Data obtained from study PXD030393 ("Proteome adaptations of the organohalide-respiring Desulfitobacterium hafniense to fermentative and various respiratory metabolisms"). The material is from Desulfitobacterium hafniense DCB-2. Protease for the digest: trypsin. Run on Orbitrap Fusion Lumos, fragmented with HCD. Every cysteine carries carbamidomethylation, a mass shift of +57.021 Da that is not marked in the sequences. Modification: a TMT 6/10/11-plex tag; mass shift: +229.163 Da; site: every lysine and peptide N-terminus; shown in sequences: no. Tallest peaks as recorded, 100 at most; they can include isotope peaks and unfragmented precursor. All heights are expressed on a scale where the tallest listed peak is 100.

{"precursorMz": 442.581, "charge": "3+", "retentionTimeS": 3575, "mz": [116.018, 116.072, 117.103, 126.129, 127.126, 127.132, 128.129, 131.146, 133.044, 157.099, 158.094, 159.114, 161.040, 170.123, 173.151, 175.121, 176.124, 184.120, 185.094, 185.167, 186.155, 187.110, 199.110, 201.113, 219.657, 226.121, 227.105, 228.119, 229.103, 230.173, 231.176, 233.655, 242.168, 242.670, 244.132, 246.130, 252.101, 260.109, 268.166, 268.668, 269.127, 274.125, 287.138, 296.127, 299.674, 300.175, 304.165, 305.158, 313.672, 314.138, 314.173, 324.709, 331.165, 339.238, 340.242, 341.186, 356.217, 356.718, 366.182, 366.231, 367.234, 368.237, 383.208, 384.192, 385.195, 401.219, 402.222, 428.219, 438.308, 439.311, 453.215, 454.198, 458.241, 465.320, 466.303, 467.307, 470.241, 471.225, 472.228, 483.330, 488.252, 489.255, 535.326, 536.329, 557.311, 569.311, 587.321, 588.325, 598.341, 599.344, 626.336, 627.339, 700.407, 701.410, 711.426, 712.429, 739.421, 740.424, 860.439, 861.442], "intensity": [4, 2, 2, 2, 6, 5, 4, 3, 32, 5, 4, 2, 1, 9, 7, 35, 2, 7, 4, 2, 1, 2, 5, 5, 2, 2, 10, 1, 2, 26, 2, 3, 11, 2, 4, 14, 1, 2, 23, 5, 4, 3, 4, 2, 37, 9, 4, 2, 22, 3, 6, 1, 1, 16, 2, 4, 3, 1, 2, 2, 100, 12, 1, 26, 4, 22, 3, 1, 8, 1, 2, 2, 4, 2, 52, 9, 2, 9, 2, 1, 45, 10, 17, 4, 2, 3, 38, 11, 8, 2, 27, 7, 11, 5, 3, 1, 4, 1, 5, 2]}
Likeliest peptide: HVCIVSPER
How sure: very high, 99%
Mods: only the fixed ones
Formula: C54[13C]4H97N16[15N]O16S
Calculated monoisotopic mass: 1324.7124 Da
Bond coverage: 8 of 8
Source protein: CO-methylating acetyl-CoA synthase (Dhaf_2797, B8FXA2)
Location: 513-521
Protein's organism: Desulfitobacterium hafniense
Order not fixed by the main ion series: none
Fragment assignments: reporter (126.129), reporter (127.126), reporter (127.132), reporter (128.129), reporter (131.146), immonium C(cam) (133.044), internal-SP-CO (157.099), y1-NH3 (158.094), internal-VS-CO (159.114), y1 (175.121), y1 iso1 (176.124), b1^2 (184.120), internal-SP (185.094), internal-VS (187.110), internal-PE-CO (199.110), y3^2 (201.113), internal-PE (227.105), cleaved tag (230.173), cleaved tag iso1 (231.176), b2^2 (233.655), internal-CI-CO (246.130), internal-VC (260.109), internal-CI (274.125), y2-NH3 (287.138), internal-SPE-H2O (296.127), y2 (304.165), b3^2 (313.672), internal-SPE (314.138), b3^2 iso1 (314.173), a1 (339.238), a1 iso1 (340.242), b1 (367.234), b1 iso1 (368.237), y3-H2O (383.208), y3-NH3 (384.192), y3-NH3 iso1 (385.195), y3 (401.219), y3 iso1 (402.222), a2 (438.308), a2 iso1 (439.311), b2 (466.303), b2 iso1 (467.307), y4-H2O (470.241), y4-NH3 (471.225), y4-NH3 iso1 (472.228), y4 (488.252), y4 iso1 (489.255), y5-H2O (569.311), y5 (587.321), y5 iso1 (588.325), a3 (598.341), a3 iso1 (599.344), b3 (626.336), b3 iso1 (627.339), y6 (700.407), y6 iso1 (701.410), a4 (711.426), a4 iso1 (712.429), b4 (739.421), b4 iso1 (740.424), y7 (860.439), y7 iso1 (861.442)